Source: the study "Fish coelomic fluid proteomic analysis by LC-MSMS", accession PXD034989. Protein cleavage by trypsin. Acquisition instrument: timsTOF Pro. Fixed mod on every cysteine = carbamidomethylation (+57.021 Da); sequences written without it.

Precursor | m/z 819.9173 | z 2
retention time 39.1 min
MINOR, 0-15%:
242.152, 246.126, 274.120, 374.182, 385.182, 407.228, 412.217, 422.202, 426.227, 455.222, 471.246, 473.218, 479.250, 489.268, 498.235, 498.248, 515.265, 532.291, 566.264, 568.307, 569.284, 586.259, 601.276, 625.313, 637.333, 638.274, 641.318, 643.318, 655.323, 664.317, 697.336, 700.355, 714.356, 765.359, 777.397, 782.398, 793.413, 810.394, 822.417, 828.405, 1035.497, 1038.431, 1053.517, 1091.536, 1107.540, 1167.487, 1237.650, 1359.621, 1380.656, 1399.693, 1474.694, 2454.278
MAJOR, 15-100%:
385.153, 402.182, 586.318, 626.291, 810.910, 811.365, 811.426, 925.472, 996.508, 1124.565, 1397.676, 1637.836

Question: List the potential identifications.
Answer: QLCLQANPQPDQVK
Reliability: confident, 99%

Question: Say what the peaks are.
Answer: 242.15 b2, 246.13 internal LC-CO, 274.12 internal LC, 374.18 a3, 385.15 b3-NH3, 402.18 b3, 473.22 internal CLQA, 489.27 y4, 498.24 b4-NH3, 515.27 b4, 568.31 y5-H2O, 569.28 y5-NH3, 586.32 y5, 625.31 b5-H2O, 626.29 b5-NH3, 643.32 b5, 697.34 b6-NH3, 714.36 b6, 793.41 y7-H2O, 810.39 b7-H2O, 810.91 p-H2O(2+), 811.37 b7-NH3, 811.43 y7, 828.41 b7, 925.47 b8, 996.51 y9, 1035.50 b9-H2O, 1053.52 b9, 1107.54 y10-NH3, 1124.57 y10, 1237.65 y11, 1380.66 y12-NH3, 1397.68 y12, 1474.69 b13-H2O